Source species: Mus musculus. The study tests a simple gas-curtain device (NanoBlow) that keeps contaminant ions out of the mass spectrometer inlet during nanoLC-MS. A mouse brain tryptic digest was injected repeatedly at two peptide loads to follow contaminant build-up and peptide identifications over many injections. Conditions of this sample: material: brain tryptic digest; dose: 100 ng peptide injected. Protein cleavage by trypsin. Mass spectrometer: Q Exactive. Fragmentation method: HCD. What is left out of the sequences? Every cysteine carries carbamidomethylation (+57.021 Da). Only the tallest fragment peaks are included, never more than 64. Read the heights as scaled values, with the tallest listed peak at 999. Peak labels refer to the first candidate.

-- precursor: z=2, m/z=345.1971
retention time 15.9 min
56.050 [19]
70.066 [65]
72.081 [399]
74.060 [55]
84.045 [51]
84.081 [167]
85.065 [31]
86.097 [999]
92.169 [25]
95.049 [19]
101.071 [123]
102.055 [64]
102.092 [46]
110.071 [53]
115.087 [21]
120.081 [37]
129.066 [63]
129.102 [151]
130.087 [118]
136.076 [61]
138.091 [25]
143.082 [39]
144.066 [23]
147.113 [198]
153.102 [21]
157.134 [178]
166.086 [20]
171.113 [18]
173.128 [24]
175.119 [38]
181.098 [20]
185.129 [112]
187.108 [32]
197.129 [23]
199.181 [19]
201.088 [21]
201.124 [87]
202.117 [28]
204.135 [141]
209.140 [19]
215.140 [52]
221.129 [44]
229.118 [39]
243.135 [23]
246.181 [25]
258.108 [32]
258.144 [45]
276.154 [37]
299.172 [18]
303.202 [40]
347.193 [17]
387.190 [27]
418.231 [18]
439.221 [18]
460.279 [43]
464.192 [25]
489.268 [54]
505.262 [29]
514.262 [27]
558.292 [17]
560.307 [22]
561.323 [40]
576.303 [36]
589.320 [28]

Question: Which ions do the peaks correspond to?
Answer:
immonium V 72.08
immonium T 74.06
immonium K-NH3 84.08
y1-H2O 129.10
y1-NH3 130.09
y1 147.11
a2 173.13
y2-NH3 187.11
b2 201.12
y2 204.14
y3 303.20
b4 387.19
y4 418.23
y5 489.27

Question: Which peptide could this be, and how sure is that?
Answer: VTADVGK [0.98]

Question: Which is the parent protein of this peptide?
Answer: Dihydropteridine reductase (Qdpr, Q8BVI4), residues 64 to 70.

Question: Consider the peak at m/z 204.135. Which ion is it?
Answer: m/z 204.135 corresponds to y2, i.e. the last 2 residues (GK), charge 1+.

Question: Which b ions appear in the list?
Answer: b2 and b4.

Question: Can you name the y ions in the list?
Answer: y1, y2, y3, y4 and y5.